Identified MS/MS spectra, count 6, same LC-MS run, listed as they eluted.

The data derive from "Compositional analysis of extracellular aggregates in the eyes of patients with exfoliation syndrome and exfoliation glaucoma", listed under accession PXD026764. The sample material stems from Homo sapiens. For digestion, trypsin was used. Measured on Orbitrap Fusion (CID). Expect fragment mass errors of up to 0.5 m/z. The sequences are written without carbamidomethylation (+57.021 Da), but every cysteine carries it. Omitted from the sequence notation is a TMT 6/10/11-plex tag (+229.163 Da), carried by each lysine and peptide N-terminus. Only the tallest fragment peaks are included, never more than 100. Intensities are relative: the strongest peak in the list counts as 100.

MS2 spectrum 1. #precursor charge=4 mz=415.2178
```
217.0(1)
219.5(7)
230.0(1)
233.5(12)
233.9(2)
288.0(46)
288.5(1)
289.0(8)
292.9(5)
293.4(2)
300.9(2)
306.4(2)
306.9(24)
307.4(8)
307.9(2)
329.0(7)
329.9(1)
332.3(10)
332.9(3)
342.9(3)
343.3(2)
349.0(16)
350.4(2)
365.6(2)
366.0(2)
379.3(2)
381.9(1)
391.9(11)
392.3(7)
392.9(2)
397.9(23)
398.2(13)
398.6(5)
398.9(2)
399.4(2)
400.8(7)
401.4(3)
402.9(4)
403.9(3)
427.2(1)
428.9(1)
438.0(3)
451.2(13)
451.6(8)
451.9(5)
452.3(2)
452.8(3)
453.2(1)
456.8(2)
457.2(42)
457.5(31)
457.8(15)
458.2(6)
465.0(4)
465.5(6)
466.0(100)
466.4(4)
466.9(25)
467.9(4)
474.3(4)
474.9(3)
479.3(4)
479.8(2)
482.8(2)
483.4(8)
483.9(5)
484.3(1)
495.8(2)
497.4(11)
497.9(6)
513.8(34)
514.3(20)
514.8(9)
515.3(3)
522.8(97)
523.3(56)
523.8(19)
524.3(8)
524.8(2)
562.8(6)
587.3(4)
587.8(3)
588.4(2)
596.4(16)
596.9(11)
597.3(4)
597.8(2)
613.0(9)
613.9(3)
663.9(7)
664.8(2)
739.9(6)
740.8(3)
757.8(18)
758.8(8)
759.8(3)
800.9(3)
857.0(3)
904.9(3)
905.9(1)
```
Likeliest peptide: VHFPFHTCDLR (very likely, 95%)
Formula: C73[13C]4H113N20[15N]O18S
Calculated monoisotopic mass: 1656.8398 Da
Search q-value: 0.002
Precursor neutral mass: 1656.842 Da
Matched peaks: 233.5 b2²⁺; 288.0 y2; 306.9 b3²⁺; 329.0 b1; 332.3 y5²⁺ or b6³⁺; 349.0 y8³⁺; 398.2 y9³⁺; 402.9 y3; 457.5 b9³⁺; 466.0 b2; 497.4 b6²⁺; 522.8 y8²⁺; 596.4 y9²⁺; 613.0 b3; 613.9 b3 M+1

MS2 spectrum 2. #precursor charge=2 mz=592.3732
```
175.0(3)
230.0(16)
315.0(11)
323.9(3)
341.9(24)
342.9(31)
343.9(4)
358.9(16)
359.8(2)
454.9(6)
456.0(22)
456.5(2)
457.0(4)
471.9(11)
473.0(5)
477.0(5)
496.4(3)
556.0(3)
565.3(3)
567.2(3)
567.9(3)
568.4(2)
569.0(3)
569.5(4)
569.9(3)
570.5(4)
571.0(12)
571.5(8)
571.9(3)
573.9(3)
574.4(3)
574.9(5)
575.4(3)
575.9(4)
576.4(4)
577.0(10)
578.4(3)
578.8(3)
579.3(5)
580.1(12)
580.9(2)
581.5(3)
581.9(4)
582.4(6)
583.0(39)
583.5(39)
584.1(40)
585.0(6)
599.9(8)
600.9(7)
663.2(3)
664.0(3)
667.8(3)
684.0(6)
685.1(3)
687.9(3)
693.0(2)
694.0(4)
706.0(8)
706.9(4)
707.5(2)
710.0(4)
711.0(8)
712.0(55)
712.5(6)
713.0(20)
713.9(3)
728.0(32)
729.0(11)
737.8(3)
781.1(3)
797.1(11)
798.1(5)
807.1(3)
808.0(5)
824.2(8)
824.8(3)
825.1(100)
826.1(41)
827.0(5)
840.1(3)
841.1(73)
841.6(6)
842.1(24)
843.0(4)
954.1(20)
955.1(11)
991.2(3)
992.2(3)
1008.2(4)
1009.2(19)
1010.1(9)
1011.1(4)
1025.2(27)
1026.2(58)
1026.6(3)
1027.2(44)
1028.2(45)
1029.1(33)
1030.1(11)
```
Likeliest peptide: LLQQLPSR (very likely, 95%)
Formula: C50[13C]4H95N14[15N]O14
Calculated monoisotopic mass: 1182.7287 Da
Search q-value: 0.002
Species: Homo sapiens
Precursor neutral mass: 1182.732 Da
Matched peaks: 315.0 a1; 341.9 y3-NH3; 342.9 b1; 358.9 y3; 359.8 y3 M+1; 454.9 y4-NH3; 456.0 b2; 471.9 y4; 473.0 y4 M+1; 556.0 a3; 581.9 y5-H2O; 583.5 precursor-H2O²⁺; 584.1 b3; 585.0 b3 M+1; 599.9 y5; 710.0 y6-H2O; 711.0 y6-NH3; 712.0 b4; 728.0 y6; 729.0 y6 M+1; 797.1 a5; 807.1 b5-H2O; 825.1 b5; 826.1 b5 M+1; 841.1 y7; 991.2 b7-H2O; 1009.2 b7; 1010.1 b7 M+1

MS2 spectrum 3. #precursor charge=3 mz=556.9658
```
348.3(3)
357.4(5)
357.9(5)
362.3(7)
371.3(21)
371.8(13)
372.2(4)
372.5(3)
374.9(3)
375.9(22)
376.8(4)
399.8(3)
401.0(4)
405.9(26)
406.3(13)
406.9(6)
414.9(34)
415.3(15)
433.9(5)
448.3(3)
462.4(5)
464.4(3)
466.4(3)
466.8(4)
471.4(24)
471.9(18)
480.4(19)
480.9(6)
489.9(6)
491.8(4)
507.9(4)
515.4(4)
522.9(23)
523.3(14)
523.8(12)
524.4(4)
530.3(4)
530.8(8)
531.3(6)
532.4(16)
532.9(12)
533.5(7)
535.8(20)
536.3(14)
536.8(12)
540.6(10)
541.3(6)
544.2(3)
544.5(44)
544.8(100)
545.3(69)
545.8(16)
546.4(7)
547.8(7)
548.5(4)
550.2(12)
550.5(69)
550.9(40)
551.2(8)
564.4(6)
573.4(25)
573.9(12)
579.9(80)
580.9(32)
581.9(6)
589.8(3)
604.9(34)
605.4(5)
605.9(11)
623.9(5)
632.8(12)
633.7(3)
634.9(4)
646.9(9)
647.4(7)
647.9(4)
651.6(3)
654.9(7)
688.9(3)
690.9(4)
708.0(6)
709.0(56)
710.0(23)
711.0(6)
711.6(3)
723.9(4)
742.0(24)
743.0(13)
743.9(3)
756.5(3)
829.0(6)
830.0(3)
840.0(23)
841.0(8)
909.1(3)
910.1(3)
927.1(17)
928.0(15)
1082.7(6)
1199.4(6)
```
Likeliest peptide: LFDHSMEGFK (near certain, 99%)
Formula: C71[13C]8H119N15[15N]2O20S
Calculated monoisotopic mass: 1667.8747 Da
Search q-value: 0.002
Species: Homo sapiens
Precursor neutral mass: 1667.876 Da
Matched peaks: 357.9 y1-H2O; 371.3 b4²⁺; 375.9 y1; 376.8 y1 M+1; 405.9 b5-H2O²⁺; 414.9 b5²⁺; 471.4 b6-H2O²⁺; 471.9 b2-H2O; 480.4 b6²⁺; 489.9 b2; 522.9 y2; 532.4 y7²⁺; 544.8 b7²⁺; 550.5 precursor-H2O³⁺; 573.4 b8²⁺; 579.9 y3; 580.9 y3 M+1; 604.9 b3; 646.9 b9²⁺; 709.0 y4; 710.0 y4 M+1; 742.0 b4; 743.0 b4 M+1; 829.0 b5; 830.0 b5 M+1; 840.0 y5; 841.0 y5 M+1; 927.1 y6

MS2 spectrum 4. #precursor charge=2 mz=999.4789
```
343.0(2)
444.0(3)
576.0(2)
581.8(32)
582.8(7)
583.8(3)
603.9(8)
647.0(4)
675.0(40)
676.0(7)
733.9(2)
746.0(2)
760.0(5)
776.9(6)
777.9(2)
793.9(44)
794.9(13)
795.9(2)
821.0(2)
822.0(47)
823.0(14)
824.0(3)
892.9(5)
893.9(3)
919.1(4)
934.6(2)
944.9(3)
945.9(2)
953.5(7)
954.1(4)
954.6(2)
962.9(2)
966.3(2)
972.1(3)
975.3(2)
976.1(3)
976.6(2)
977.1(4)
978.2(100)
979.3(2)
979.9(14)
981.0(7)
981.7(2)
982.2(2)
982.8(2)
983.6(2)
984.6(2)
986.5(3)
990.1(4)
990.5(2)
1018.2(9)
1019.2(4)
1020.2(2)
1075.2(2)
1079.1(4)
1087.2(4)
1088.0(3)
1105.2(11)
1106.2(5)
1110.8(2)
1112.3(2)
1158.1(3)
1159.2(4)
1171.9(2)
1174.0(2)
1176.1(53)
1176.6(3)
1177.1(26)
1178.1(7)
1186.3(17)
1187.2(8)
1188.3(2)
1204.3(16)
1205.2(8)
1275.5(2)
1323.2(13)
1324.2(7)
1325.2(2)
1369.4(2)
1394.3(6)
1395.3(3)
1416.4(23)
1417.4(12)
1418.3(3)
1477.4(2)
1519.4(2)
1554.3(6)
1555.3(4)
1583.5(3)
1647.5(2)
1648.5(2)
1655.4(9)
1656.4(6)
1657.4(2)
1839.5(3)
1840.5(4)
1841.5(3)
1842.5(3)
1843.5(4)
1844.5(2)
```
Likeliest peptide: LTCAFPVSVPDSCCR (near certain, 99%)
Formula: C81[13C]4H137N22[15N]O26S3
Calculated monoisotopic mass: 1996.9372 Da
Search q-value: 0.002
Species: Homo sapiens
Precursor neutral mass: 1996.943 Da
Matched peaks: 343.0 b1; 444.0 b2; 576.0 a3; 581.8 y4; 582.8 y4 M+1; 603.9 b3; 647.0 a4; 675.0 b4; 676.0 b4 M+1; 776.9 y6-NH3; 777.9 y6-NH3 M+1; 793.9 y6; 794.9 y6 M+1; 822.0 b5; 823.0 b5 M+1; 892.9 y7; 893.9 y7 M+1; 919.1 b6; 979.9 y8; 981.0 y8 M+1; 1018.2 b7; 1019.2 b7 M+1; 1079.1 y9; 1087.2 b8-H2O; 1088.0 b8-H2O M+1; 1105.2 b8; 1106.2 b8 M+1; 1158.1 y10-H2O; 1159.2 y10-NH3; 1176.1 y10; 1186.3 b9-H2O; 1187.2 b9-H2O M+1; 1204.3 b9; 1205.2 b9 M+1; 1323.2 y11; 1324.2 y11 M+1; 1394.3 y12; 1395.3 y12 M+1; 1416.4 b11; 1417.4 b11 M+1; 1554.3 y13; 1555.3 y13 M+1; 1655.4 y14; 1656.4 y14 M+1

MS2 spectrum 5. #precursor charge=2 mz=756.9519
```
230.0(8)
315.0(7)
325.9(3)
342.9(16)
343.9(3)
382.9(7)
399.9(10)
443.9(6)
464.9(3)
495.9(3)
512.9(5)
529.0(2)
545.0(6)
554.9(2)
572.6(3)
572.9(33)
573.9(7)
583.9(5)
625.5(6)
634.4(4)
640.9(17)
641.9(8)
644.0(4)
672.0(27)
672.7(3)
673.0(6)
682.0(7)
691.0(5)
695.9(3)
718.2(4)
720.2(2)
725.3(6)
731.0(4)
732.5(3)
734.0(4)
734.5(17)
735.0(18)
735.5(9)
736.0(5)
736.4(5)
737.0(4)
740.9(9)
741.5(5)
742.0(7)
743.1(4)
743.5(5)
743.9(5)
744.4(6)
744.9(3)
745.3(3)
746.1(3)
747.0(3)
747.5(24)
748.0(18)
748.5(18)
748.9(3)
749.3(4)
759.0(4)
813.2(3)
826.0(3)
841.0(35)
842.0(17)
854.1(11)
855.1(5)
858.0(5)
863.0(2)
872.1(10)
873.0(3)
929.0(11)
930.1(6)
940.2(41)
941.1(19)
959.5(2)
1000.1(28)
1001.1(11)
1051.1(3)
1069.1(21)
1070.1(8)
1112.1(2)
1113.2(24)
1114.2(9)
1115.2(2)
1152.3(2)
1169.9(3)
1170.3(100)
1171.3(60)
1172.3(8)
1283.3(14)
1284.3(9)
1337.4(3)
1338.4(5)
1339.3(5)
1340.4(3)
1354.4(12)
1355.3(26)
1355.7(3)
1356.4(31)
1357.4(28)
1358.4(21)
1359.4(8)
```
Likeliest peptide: ITEVSLGALGPAR (near certain, 99%)
Formula: C64[13C]4H118N17[15N]O20
Calculated monoisotopic mass: 1511.8874 Da
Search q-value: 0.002
Species: Homo sapiens
Precursor neutral mass: 1511.889 Da
Matched peaks: 342.9 b1 or y3; 382.9 y4-NH3; 399.9 y4; 443.9 b2; 495.9 y5-NH3; 512.9 y5; 545.0 a3; 554.9 b3-H2O; 572.9 b3; 573.9 b3 M+1; 583.9 y6; 640.9 y7; 641.9 y7 M+1; 644.0 a4; 672.0 b4; 731.0 a5; 740.9 b5-H2O; 747.5 precursor-H2O²⁺; 759.0 b5; 841.0 y9; 842.0 y9 M+1; 854.1 b6-H2O; 855.1 b6-H2O M+1; 872.1 b6; 873.0 b6 M+1; 940.2 y10; 941.1 y10 M+1; 1000.1 b8; 1001.1 b8 M+1; 1051.1 y11-H2O; 1069.1 y11; 1070.1 y11 M+1; 1113.2 b9; 1114.2 b9 M+1; 1170.3 y12; 1171.3 y12 M+1; 1338.4 b12; 1339.3 b12 M+1

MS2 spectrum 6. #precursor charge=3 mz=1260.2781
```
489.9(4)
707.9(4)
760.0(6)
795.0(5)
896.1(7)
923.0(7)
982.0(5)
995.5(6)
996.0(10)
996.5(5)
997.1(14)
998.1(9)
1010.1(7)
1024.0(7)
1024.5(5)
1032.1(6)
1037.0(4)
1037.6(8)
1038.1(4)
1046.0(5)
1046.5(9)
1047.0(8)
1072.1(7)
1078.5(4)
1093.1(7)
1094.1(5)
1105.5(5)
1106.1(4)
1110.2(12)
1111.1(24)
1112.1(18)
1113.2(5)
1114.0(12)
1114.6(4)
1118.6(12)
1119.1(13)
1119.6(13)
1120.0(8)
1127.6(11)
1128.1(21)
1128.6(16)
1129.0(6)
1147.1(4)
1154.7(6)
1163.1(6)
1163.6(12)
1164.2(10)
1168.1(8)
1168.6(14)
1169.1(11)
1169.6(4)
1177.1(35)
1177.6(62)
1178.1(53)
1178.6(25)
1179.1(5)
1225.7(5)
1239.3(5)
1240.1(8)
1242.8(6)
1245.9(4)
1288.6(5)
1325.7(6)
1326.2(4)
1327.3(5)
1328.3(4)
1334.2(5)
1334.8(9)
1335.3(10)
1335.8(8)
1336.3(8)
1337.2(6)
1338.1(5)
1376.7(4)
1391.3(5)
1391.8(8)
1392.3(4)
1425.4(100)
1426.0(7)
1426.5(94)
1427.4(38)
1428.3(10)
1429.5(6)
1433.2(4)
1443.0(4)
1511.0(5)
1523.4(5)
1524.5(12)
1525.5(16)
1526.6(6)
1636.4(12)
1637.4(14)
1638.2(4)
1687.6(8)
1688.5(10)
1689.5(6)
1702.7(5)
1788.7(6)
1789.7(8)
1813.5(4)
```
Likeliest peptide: AGCLEYSTPQGQDCGHTYVPAFITTSAFNK (near certain, 99%)
Formula: C161[13C]8H254N40[15N]2O52S2
Calculated monoisotopic mass: 3777.8173 Da
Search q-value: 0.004
Species: Homo sapiens
Precursor neutral mass: 3777.812 Da
Matched peaks: 760.0 b5; 795.0 y5; 896.1 y6; 923.0 b6; 996.0 b16²⁺; 997.1 y7; 998.1 y7 M+1; 1010.1 b7; 1046.5 b17²⁺; 1110.2 y8; 1111.1 b8; 1112.1 b8 M+1; 1118.6 b18-H2O²⁺; 1128.1 b18²⁺; 1168.6 b19-NH3²⁺ or b19-H2O²⁺; 1177.6 b19²⁺; 1225.7 b20²⁺; 1335.3 b22²⁺; 1391.3 b23²⁺; 1425.4 y11; 1524.5 y12; 1636.4 b13; 1637.4 b13 M+1; 1687.6 y13; 1788.7 y14; 1789.7 y14 M+1